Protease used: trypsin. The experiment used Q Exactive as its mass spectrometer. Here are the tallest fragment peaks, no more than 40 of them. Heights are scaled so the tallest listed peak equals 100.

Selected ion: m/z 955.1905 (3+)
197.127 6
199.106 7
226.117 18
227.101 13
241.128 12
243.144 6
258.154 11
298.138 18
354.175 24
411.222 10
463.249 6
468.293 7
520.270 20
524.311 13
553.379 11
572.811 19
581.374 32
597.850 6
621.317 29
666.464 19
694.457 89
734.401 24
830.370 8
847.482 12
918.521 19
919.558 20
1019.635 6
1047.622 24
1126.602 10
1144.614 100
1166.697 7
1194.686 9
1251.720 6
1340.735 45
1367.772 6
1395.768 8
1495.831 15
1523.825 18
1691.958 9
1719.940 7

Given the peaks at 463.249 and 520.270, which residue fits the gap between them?
A difference of 57.021 is observed; it matches glycine (G), residue mass 57.021.

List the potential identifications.
- TRPIILPQQFGGSQPVPEALLTGSQTK: 99%

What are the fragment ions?
y4 = 463.25; y5 = 520.27; y6 = 621.32; y7 = 734.40; y8 = 847.48; y9 = 918.52; y11 = 1144.61; y11++ = 572.81; y13 = 1340.74; b2 = 258.15; b4 = 468.29; b5 = 581.37; b6 = 694.46; b9 = 1047.62; b9++ = 524.31; b10 = 1194.69; b10++ = 597.85; b11 = 1251.72; b13 = 1395.77; b14 = 1523.83; b16 = 1719.94; y11-H2O = 1126.60; b2-NH3 = 241.13; a5 = 553.38; a6 = 666.46; a9 = 1019.64; a10 = 1166.70; a13 = 1367.77; a14 = 1495.83; a16 = 1691.96; int PV = 197.13; int PE-CO = 199.11; int PQ = 226.12; int PE = 227.10; int PEA = 298.14; int PQQ = 354.18; int PEAL = 411.22

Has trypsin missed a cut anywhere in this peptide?
Zero.

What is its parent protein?
Biotin carboxyl carrier protein of acetyl-CoA carboxylase (accB, A0A0K2GC14), residues 13 to 39.